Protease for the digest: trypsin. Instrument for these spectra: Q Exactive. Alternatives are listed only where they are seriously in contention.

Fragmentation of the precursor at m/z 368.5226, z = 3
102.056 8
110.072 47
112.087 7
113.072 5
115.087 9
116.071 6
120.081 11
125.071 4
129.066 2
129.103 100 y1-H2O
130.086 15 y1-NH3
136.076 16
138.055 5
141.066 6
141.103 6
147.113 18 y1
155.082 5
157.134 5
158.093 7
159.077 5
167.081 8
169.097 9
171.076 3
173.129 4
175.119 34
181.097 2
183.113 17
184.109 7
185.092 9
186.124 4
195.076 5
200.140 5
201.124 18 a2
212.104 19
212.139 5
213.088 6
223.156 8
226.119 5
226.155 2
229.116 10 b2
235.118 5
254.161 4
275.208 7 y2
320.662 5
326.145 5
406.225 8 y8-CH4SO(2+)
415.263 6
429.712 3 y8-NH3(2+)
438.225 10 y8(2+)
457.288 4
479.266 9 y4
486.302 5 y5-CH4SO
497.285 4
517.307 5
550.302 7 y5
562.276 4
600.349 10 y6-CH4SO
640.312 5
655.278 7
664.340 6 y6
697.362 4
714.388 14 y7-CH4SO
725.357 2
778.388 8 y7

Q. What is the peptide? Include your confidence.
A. IDPNNAGM(ox)KK
Posterior probability: 0.99

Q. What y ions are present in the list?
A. y1, y2, y4, y5, y6, y7 and y8.

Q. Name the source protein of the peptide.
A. Heat shock protein STI1 (NCU00714, Q7SET2), residues 101 to 110.

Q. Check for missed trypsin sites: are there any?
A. After K9; 1 in total.

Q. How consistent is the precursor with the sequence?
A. Taking 368.5220 as the calculated m/z, the error equals +1.7 ppm.